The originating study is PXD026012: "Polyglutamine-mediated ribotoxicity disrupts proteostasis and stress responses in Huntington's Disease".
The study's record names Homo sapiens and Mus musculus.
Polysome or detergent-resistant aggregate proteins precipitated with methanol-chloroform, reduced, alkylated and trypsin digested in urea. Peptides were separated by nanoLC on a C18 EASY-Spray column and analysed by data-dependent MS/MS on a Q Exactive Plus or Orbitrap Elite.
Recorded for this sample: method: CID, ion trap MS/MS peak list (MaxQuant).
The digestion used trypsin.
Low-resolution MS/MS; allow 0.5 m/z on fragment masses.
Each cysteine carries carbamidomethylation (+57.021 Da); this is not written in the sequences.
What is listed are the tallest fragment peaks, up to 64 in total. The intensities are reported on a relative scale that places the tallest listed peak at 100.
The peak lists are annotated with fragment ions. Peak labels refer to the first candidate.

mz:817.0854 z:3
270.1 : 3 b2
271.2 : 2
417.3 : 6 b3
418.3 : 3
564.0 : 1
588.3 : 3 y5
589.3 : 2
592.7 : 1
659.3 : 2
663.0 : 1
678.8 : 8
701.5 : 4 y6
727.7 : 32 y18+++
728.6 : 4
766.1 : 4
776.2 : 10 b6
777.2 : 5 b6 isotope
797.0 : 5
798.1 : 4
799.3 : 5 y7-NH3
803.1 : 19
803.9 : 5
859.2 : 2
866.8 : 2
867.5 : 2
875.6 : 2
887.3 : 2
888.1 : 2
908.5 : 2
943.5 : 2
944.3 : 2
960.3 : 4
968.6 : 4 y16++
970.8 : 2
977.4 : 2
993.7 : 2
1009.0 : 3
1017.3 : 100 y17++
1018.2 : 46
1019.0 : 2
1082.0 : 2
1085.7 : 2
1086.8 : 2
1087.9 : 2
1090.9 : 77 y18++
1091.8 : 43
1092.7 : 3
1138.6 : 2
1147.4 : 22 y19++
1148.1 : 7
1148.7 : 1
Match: [+43.0058]-LIFPYVELDLHSYDLGIENR, highly likely
Chemical formula: C113H169N27O34
Theoretical neutral mass: 2448.2325 Da
Bond coverage: 7 of 19
Precursor neutral mass: 2448.234 Da
Order taken from the database: Y5-V6, E7-D14, G16-R20